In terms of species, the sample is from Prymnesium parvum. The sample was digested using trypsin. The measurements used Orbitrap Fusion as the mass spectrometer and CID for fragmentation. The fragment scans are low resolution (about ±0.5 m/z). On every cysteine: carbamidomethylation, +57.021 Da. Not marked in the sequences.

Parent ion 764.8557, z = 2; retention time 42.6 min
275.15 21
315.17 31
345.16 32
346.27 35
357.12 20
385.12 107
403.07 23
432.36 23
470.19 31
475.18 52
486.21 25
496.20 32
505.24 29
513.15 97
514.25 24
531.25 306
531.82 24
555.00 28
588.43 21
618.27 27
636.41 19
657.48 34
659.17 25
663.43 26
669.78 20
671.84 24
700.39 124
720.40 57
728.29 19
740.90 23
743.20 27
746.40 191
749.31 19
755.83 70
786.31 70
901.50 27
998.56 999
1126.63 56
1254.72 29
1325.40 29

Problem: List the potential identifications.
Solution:
  ADSEQPDPTLEAAGK: 99%

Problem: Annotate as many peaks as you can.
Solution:
275.15  y3
345.16  y7++
346.27  y4
385.12  b4-H2O
403.07  b4
475.18  y5
513.15  b5-H2O
531.25  b5
588.43  y6
671.84  y13++
743.20  b7
755.83  precursor-H2O++
786.31  y8
901.50  y9
998.56  y10
1126.63  y11
1254.72  b12

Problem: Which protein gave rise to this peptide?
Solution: Eukaryotic translation initiation factor 5B (AB1Y20_020931, A0AB34JIY8), residues 166 to 180.

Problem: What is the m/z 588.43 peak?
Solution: That's y6 at m/z 588.43, in other words the last 6 residues (LEAAGK), charge 1+.